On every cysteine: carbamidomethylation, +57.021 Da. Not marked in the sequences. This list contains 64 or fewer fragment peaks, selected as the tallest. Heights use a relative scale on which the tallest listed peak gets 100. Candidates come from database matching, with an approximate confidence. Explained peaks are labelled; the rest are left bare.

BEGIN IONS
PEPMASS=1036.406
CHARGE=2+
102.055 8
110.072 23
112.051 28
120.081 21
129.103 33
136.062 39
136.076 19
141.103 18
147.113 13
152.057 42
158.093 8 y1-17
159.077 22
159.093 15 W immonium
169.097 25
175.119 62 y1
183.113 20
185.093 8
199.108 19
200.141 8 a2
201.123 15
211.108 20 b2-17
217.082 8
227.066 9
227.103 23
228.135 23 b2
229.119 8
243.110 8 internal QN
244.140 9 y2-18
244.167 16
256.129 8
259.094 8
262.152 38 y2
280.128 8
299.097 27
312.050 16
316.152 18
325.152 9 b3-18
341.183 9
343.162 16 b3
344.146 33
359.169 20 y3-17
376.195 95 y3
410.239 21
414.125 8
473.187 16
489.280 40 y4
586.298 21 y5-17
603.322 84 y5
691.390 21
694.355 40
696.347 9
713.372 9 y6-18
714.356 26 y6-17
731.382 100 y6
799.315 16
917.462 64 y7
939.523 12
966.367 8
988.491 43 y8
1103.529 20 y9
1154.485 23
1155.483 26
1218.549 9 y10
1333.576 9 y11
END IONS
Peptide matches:
#1 LNDS(ph)NDDDDAWQNINSR - 0.99
Mods: phosphorylation on S4
Calculated mass: 2070.7916 Da
Share of listed intensity explained: 50%
Backbone bonds with an ion: 13 of 16
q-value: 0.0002
Source protein: Uncharacterized protein (NCU05311, Q7S8M3)
Protein's organism: Neurospora crassa
Neutral mass: 2070.797 Da
Order not shown by the fragments: L1-N2, S4-D6

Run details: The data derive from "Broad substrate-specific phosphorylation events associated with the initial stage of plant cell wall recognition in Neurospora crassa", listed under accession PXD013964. Species sampled: Neurospora crassa. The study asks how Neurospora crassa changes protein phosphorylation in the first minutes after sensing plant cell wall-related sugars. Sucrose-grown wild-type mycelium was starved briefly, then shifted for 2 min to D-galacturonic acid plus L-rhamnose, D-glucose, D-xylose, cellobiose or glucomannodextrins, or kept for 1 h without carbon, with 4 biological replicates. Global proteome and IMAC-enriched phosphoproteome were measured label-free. Proteins were cut into peptides with trypsin. Instrument for these spectra: Q Exactive.